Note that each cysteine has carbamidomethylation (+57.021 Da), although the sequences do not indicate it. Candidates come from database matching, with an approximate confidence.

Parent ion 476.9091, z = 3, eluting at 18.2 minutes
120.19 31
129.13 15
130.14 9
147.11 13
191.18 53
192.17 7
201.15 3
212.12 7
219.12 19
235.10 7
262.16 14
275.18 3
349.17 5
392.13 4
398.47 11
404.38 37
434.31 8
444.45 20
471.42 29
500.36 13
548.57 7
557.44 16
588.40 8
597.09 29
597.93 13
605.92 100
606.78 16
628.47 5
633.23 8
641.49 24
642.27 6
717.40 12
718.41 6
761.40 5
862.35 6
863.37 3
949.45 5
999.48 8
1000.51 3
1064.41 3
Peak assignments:
y1	147.11
y2	262.16
y5	633.23
y6	761.40
y7	862.35
y8	999.48
y8++	500.36
y9++	557.44
y10++	605.92
y10+++	404.38
y11++	641.49
b2	219.12
y1-H2O	129.13
b2-H2O	201.15
a2	191.18
b7++ or y10-H2O+++	398.47
immonium F	120.19
y7 isotope	863.37
y8 isotope	1000.51
Potential peptides:
1. FAPNHTKELEDK [near certain]
Modified residues: none | Theoretical neutral mass: 1427.7045 Da | Precursor mass error: +0.7 ppm | Bonds covered: 9 of 11 | Precursor neutral mass: 1427.705 Da

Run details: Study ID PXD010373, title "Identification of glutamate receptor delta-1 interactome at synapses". Sample organism: Mus musculus. Sample details: strain: Swiss; material: brain synaptic membrane fraction; time: postnatal day 15; extract: immunoprecipitation, on-bead tryptic digest. enzyme=trypsin. The peptide ions were fragmented by HCD; the mass spectrometer was Orbitrap Fusion Lumos. Low-resolution MS/MS; allow 0.5 m/z on fragment masses.